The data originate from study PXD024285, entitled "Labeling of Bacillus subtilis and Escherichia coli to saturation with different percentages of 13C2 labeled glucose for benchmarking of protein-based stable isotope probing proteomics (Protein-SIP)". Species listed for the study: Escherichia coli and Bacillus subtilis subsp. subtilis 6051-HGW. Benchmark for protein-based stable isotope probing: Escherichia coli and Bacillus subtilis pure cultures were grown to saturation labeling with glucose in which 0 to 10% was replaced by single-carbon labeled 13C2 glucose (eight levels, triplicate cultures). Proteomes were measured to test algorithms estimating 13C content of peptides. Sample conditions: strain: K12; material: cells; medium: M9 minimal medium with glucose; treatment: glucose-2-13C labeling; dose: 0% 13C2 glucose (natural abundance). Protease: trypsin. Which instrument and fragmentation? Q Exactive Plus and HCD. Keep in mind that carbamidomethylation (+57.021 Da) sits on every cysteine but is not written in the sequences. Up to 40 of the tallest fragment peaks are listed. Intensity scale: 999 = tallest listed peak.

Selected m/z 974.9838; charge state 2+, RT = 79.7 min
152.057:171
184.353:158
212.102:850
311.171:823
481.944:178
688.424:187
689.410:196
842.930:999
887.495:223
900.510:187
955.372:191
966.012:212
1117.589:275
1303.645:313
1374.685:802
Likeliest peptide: YTPNVADATEAQIQQATK
How sure: fairly high, 90%
PTMs: none
Precursor mass error: -0.4 ppm
Bonds covered: 5 of 17
Protein: Cytochrome bd-I ubiquinol oxidase subunit 1 (cydA, P0ABJ9)
Protein positions: 360-377
Species: Escherichia coli
Order taken from the database: Y1-T2, P3-V5, D7-A8, T9-E10, A11-K18
Peak labels:
* 842.930 = y16++
* 212.102 = PN internal
* 311.171 = PNV internal
* 1374.685 = y13
* 1303.645 = y12
* 1117.589 = y10
* 887.495 = y8